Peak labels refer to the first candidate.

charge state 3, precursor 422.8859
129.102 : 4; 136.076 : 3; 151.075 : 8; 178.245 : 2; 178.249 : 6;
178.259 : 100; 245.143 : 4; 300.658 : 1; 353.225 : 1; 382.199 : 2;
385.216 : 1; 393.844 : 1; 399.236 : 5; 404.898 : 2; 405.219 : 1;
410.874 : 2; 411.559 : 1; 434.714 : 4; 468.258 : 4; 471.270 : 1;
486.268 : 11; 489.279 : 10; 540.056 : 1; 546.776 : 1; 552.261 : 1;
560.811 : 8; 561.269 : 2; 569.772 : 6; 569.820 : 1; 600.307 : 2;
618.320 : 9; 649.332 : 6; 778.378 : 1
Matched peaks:
489.279 → y4
245.143 → y4^2
618.320 → y5 +E
434.714 → y7^2 +SY
399.236 → b3 +RIE
486.268 → b4 +S
649.332 → b5 +Y
778.378 → b6 +E
129.102 → y1-18
471.270 → y4-18
600.307 → y5-18
300.658 → y5-18^2
546.776 → y9-18^2
468.258 → b4-18
552.261 → b9-17^2
136.076 → Imm-Y
Rank 1: RIESYEGREK, probable, 90%
Modifications: none
Precursor mass error: -0.4 ppm
Intensity explained: 33%
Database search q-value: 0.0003
Protein match: STARD3 N-terminal-like protein (STARD3NL, O95772)
Residues: 36-45
Observed mass: 1265.636 Da

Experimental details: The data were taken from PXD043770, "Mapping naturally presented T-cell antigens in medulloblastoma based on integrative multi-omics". Derived from Homo sapiens. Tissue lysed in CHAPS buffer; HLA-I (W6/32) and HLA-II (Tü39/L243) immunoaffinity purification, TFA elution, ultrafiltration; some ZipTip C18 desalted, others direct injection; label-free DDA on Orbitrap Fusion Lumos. Experimental condition: material: brain tumor tissue; clinical group: medulloblastoma; extract: HLA class I immunoprecipitation (W6/32). Proteolytic digestion was not part of the sample preparation. The instrument was Orbitrap Fusion Lumos, and the fragmentation method was CID.